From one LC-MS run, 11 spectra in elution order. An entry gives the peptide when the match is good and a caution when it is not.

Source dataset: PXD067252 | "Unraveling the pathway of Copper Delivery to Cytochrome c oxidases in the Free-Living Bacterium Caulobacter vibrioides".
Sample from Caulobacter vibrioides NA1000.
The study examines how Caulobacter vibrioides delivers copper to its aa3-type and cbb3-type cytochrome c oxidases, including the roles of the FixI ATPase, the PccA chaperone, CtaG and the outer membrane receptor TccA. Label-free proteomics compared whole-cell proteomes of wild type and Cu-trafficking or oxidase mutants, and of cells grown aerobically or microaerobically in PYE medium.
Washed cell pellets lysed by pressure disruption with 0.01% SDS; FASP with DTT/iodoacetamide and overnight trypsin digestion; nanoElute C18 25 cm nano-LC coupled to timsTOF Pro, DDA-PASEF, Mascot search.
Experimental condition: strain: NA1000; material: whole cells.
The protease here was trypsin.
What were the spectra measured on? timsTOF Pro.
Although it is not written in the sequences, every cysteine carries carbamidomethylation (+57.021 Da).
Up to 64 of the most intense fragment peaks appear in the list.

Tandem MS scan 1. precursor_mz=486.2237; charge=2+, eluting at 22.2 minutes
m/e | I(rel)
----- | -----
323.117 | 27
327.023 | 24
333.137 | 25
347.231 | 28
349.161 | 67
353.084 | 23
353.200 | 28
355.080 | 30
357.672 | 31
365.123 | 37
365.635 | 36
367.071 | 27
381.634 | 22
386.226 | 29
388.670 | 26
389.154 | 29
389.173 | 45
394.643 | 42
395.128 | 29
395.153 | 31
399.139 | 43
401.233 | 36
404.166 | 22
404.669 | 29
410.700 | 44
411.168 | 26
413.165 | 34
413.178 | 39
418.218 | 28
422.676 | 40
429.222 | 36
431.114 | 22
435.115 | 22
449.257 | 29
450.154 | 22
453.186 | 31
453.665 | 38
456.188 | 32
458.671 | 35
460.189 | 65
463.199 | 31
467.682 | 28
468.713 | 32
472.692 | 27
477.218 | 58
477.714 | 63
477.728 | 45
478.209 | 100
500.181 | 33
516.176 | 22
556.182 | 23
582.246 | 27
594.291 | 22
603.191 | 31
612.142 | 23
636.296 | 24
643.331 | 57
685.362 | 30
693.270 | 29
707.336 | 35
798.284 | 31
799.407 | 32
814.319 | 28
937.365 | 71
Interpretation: TYAM(+15.99)AGWR [0.90]
Error: -0.2 ppm
Organism: Caulobacter vibrioides
Identified fragments:
mz,ion
418.22,y3
636.30,y5
707.34,y6
643.33,y6-CH4SO
477.22,prec-H2O^2
477.71,prec-NH3^2

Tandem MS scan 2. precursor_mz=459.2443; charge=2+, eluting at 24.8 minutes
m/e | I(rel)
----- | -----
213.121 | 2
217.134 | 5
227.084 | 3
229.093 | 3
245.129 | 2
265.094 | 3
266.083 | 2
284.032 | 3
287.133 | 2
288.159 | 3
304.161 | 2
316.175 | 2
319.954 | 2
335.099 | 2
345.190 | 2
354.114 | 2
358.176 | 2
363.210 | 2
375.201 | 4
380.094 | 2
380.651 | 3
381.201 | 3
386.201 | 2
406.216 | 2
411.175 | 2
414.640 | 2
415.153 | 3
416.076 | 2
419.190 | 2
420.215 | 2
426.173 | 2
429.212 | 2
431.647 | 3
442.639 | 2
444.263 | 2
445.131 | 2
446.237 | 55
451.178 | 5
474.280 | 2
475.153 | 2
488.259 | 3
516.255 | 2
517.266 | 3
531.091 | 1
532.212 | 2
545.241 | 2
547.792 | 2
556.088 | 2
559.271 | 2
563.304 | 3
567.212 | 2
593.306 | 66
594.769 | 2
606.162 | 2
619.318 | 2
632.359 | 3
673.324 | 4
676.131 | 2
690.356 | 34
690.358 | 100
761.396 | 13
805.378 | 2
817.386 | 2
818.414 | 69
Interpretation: VGAPFAAER [0.99]
Error: -2.9 ppm
Organism: Caulobacter vibrioides
Identified fragments:
mz,ion
304.16,y2
375.20,y3
446.24,y4
593.31,y5
690.36,y6
761.40,y7
381.20,y7^2
818.41,y8
287.13,y2-NH3
358.18,y3-NH3
429.21,y4-NH3
673.32,y6-NH3
217.13,int(PF-CO)
245.13,int(PF)
419.19,int(FAAE)

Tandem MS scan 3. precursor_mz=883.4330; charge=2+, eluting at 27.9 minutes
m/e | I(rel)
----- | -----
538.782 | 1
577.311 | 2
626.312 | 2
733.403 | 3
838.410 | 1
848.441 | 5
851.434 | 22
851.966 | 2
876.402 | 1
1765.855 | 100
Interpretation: M(+15.99)VATAAEIDDRPSAFR [0.90]
Error: +2.8 ppm
Organism: Caulobacter vibrioides
Identified fragments:
mz,ion
577.31,y5
733.40,y6
848.44,y7
538.78,y9^2
626.31,b7-CH4SO
851.43,prec-CH4SO^2
1765.86,prec

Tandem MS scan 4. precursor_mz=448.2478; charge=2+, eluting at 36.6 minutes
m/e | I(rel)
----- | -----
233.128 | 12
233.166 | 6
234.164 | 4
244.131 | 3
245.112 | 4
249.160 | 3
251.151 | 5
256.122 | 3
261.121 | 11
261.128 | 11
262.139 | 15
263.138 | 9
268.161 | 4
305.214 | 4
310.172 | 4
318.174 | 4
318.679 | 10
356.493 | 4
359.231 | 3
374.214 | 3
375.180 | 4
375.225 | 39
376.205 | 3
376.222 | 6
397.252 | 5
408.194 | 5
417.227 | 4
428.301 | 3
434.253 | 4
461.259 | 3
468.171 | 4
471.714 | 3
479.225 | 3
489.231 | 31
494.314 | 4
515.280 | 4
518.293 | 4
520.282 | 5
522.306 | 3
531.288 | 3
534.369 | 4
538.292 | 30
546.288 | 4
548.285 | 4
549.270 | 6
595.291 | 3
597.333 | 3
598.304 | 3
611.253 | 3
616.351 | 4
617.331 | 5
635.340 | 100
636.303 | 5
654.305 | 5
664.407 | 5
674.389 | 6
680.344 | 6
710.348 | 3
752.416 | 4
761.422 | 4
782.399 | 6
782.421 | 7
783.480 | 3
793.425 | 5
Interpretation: LFPYLDK [0.99]
Error: -4.5 ppm
Organism: Caulobacter vibrioides
Identified fragments:
mz,ion
262.14,y2
375.23,y3
538.29,y4
635.34,y5
318.17,y5^2
782.40,y6
244.13,y2-H2O
245.11,y2-NH3
520.28,y4-H2O
617.33,y5-H2O
616.35,b5-H2O
233.17,a2
408.19,int(FPY)

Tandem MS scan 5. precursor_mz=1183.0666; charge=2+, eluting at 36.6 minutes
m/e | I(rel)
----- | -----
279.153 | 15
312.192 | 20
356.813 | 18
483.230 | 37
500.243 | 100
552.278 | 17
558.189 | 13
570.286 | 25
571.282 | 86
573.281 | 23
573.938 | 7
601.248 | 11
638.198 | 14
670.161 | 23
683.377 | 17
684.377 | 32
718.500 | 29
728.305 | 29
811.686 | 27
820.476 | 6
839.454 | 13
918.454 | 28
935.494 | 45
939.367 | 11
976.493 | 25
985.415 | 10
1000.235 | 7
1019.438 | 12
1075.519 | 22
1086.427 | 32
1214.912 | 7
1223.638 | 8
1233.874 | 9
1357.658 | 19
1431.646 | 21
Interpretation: AAATLPSAPPMM(+15.99)QM(+15.99)PPAVAPNAAQ [0.20]; AAATLPSAPPM(+15.99)M(+15.99)QMPPAVAPNAAQ [0.20]; AAATLPSAPPM(+15.99)MQM(+15.99)PPAVAPNAAQ [0.20]
Too few site-determining ions to place the modification firmly.
Identified fragments for the leading candidate:
mz,ion
500.24,y5
571.28,y6
935.49,y10
683.38,b8
918.45,y10-NH3
312.19,int(TLP)
601.25,int(PPMM(+15.99)Q)

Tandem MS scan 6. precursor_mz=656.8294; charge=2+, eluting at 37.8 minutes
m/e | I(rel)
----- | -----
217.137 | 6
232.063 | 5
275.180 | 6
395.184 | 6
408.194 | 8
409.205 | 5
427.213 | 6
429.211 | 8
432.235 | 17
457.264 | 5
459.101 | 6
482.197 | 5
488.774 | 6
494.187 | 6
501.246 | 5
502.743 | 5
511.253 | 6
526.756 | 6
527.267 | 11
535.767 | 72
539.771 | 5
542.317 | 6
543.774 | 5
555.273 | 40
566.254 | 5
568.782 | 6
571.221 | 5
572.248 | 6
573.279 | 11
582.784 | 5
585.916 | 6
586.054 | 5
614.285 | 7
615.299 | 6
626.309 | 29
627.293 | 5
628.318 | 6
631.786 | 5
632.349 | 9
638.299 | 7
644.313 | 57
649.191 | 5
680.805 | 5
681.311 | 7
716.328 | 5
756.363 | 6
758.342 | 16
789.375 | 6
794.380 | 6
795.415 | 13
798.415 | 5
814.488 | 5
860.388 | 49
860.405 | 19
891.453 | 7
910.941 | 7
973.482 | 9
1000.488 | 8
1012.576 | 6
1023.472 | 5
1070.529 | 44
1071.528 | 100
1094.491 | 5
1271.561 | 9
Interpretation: LEPLTDPDAWR [0.99]
Error: -1.3 ppm
Organism: Caulobacter vibrioides
Identified fragments:
mz,ion
432.24,y3
644.31,y5
860.39,y7
973.48,y8
1070.53,y9
535.77,y9^2
626.31,y5-H2O
627.29,y5-NH3
526.76,y9-H2O^2

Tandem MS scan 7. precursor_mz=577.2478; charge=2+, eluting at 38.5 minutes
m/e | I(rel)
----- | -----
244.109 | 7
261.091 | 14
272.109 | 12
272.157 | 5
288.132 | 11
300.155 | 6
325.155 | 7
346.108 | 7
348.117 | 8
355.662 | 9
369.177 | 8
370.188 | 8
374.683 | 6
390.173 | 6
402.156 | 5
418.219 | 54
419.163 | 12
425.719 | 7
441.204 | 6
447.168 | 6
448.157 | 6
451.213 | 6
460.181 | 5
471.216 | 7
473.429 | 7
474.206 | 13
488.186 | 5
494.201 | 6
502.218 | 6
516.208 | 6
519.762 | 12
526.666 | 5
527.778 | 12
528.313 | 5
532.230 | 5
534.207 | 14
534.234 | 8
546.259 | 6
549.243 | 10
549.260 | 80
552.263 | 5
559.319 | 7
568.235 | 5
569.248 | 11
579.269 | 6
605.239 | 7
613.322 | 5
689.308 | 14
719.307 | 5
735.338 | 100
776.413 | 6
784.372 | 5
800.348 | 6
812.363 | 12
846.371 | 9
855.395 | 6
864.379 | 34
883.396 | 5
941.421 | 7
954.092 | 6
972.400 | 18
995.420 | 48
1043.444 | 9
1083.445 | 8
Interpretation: ASMEWMGWR [0.99]
Error: -3.0 ppm
Organism: Caulobacter vibrioides
Identified fragments:
mz,ion
418.22,y3
549.26,y4
735.34,y5
864.38,y6
995.42,y7
419.16,b4
605.24,b5
532.23,y4-NH3
846.37,y6-H2O
272.11,b3-H2O
244.11,int(GW)
261.09,int(ME)
447.17,int(MEW)

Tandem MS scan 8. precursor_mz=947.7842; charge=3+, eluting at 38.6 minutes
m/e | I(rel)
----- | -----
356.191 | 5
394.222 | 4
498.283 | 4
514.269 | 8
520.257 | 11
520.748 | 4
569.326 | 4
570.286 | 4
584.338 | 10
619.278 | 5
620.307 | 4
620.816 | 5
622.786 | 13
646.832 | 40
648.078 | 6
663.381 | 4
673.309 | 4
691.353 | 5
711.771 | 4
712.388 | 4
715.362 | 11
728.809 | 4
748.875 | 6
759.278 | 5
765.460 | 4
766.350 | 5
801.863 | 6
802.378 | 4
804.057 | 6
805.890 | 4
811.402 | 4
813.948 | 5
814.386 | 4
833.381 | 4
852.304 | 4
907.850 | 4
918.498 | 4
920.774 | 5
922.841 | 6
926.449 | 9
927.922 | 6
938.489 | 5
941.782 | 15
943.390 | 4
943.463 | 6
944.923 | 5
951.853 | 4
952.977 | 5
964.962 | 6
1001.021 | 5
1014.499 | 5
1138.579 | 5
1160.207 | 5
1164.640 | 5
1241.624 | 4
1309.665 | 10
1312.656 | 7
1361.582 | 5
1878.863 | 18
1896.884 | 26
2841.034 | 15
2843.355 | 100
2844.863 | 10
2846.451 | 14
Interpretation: REDLPADLEVTAWTDDGEIM(+15.99)GVQHK [0.90]
Error: +0.7 ppm
Organism: Caulobacter vibrioides
Identified fragments:
mz,ion
715.36,y6
1014.50,y9
622.79,y11^2
673.31,y12^2
766.35,y13^2
801.86,y14^2
514.27,b4
520.26,b9^2
1138.58,b10
620.31,b11^2
748.88,b13^2
394.22,y3-H2O
811.40,y7-NH3
646.83,b12-H2O^2
926.45,prec-CH4SO^3
941.78,prec-H2O^3

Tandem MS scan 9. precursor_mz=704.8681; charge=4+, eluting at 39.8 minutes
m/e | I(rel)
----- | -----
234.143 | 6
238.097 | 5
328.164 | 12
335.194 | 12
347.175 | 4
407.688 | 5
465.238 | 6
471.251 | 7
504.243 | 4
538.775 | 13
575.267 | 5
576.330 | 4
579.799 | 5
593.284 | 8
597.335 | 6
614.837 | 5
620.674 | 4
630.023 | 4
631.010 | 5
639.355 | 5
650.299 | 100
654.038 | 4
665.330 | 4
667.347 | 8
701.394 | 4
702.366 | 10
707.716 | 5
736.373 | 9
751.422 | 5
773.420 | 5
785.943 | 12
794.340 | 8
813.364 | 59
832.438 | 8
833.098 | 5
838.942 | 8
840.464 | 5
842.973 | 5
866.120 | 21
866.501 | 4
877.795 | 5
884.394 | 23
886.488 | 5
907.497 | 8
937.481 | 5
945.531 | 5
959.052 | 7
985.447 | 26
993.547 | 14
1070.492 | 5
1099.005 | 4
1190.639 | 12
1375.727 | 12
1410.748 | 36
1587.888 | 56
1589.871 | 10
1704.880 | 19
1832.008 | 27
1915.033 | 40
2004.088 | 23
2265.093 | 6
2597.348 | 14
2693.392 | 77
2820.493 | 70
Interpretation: VLIDELSHQRPLVSPFTAYGEETSK [0.90]
Error: +1.4 ppm
Organism: Caulobacter vibrioides
Identified fragments:
mz,ion
234.14,y2
335.19,y3
593.28,y5
650.30,y6
813.36,y7
884.39,y8
985.45,y9
907.50,b8
701.39,b12^2
1587.89,b14
842.97,b15^2
1832.01,b16
2004.09,b18
575.27,y5-H2O
785.94,b14-NH3^2
1915.03,b17-H2O
993.55,b18-H2O^2

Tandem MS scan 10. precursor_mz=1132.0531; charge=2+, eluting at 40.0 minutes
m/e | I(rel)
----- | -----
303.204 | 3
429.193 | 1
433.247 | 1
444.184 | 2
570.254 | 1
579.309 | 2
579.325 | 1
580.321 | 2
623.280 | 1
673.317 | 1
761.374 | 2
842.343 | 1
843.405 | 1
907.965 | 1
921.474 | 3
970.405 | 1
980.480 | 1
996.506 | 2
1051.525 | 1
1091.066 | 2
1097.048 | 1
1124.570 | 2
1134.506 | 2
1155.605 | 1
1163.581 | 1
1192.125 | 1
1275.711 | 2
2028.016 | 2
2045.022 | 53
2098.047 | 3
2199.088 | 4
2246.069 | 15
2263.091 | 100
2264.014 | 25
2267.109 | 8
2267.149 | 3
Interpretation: AM(+15.99)PAGTQDAELIQNEVFEVGK [0.90]
Error: +3.5 ppm
Organism: Caulobacter vibrioides
Identified fragments:
mz,ion
303.20,y3
579.31,y5
921.47,y8
1275.71,y11
2045.02,y19
444.18,b5
2028.02,y19-NH3
842.34,b9-NH3
970.41,b10-H2O
2263.09,prec
570.25,int(PAGTQD)

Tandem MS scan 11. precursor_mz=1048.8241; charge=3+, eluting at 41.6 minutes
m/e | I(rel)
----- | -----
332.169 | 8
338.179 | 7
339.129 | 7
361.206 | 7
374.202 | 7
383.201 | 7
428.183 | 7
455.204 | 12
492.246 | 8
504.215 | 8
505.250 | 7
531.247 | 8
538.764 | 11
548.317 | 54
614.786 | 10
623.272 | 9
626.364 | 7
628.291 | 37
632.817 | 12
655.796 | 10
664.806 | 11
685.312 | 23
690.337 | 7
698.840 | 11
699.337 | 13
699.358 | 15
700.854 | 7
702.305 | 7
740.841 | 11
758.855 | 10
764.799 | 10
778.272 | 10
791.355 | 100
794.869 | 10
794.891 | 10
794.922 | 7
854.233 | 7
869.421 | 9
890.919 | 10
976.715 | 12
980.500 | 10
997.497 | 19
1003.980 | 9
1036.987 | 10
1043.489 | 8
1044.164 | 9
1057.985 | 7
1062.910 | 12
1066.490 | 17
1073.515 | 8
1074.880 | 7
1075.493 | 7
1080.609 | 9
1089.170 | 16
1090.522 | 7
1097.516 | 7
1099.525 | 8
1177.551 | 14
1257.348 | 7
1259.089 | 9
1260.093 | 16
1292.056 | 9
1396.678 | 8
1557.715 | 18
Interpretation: DPSGASLYPGQATTELCPTTTFDGEPLYR [0.90]
Error: +3.5 ppm
Organism: Caulobacter vibrioides
Identified fragments:
mz,ion
338.18,y2
548.32,y4
1097.52,y9
1396.68,y12
698.84,y12^2
1177.55,y21^2
1259.09,y22^2
428.18,b5
628.29,b7
791.36,b8
690.34,y12-NH3^2
890.92,y15-H2O^2
339.13,b4-H2O
504.22,int(TELC)
699.34,y12^2 13C